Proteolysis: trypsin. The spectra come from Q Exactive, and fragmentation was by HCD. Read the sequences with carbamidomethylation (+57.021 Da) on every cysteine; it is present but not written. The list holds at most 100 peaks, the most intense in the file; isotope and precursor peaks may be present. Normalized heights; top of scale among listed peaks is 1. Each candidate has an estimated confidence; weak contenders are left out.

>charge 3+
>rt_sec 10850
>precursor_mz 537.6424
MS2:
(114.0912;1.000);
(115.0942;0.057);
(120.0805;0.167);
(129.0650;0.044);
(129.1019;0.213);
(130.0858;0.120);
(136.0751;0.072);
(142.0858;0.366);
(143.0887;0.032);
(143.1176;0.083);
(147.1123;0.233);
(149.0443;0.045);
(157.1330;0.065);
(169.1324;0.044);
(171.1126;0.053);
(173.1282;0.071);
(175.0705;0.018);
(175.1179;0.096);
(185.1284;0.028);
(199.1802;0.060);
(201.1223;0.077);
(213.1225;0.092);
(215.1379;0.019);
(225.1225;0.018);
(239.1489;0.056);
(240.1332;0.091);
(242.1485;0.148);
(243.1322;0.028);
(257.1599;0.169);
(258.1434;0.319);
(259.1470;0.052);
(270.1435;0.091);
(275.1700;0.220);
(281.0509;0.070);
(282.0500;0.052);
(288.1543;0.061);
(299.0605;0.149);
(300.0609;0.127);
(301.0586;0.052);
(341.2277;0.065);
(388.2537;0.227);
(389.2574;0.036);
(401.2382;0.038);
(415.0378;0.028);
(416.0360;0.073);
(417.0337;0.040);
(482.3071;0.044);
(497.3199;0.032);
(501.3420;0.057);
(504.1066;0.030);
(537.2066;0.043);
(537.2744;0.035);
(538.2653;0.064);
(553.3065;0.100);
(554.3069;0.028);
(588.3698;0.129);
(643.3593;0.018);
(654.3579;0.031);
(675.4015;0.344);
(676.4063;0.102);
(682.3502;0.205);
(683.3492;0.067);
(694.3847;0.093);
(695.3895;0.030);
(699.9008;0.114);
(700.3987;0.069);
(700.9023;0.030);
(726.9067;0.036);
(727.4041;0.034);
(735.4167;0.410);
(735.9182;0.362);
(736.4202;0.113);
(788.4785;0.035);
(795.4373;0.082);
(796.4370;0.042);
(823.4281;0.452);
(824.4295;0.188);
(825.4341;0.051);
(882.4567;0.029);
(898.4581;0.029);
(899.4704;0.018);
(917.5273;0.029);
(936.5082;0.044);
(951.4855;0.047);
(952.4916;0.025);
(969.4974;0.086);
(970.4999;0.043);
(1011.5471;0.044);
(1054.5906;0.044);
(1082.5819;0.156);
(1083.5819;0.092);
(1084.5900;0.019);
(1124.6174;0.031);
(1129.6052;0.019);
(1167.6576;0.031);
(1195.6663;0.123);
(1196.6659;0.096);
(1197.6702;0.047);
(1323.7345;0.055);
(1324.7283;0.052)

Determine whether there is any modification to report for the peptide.
Yes, record acetylation on the N-terminus.

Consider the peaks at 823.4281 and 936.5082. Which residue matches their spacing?
Peak-to-peak difference 113.0801; matches leucine or isoleucine (L/I), residue mass 113.0841.

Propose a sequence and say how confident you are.
[+42.0106]-VAIRPDEISSIIQK
ID confidence: 99%

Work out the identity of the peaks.
147.1123 (y1); 275.1700 (y2); 388.2537 (y3); 501.3420 (y4); 588.3698 (y5); 675.4015 (y6); 788.4785 (y7); 917.5273 (y8); 1129.6052 (y10); 643.3593 (y11^2); 699.9008 (y12^2); 735.4167 (y13^2); 142.0858 (b1); 213.1225 (b2); 482.3071 (b4); 694.3847 (b6); 823.4281 (b7); 936.5082 (b8); 129.1019 (y1-H2O); 130.0858 (y1-NH3); 257.1599 (y2-H2O); 258.1434 (y2-NH3); 726.9067 (y13-NH3^2); 114.0912 (a1); 185.1284 (a2); 795.4373 (a7); 173.1282 (IS-CO internal); 175.0705 (SS internal); 201.1223 (IS internal); 215.1379 (EI-CO internal); 225.1225 (EI-H2O internal); 242.1485 (IQ internal); 243.1322 (EI internal); 270.1435 (ISS-H2O internal); 288.1543 (ISS internal); 341.2277 (AIR internal); 401.2382 (ISSI internal); 115.0942 (a1 M+1); 143.0887 (b1 M+1); 259.1470 (y2-NH3 M+1); 389.2574 (y3 M+1); 676.4063 (y6 M+1); 695.3895 (b6 M+1); 700.3987 (y12^2 M+1); 700.9023 (y12^2 M+2); 727.4041 (y13-NH3^2 M+1); 735.9182 (y13^2 M+1); 736.4202 (y13^2 M+2); 796.4370 (a7 M+1); 824.4295 (b7 M+1); 825.4341 (b7 M+2)

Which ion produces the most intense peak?
Identity of m/z 114.0912: a1 - the first residue (V), charge 1+, minus CO.

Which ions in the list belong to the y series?
y1, y2, y3, y4, y5, y6, y7, y8, y10, y11, y12 and y13.

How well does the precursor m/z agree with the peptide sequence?
From the calculated m/z, 537.6419, an error of +0.9 ppm follows.

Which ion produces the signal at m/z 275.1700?
For m/z 275.1700, the assignment is y2: the last 2 residues (QK), charge 1+.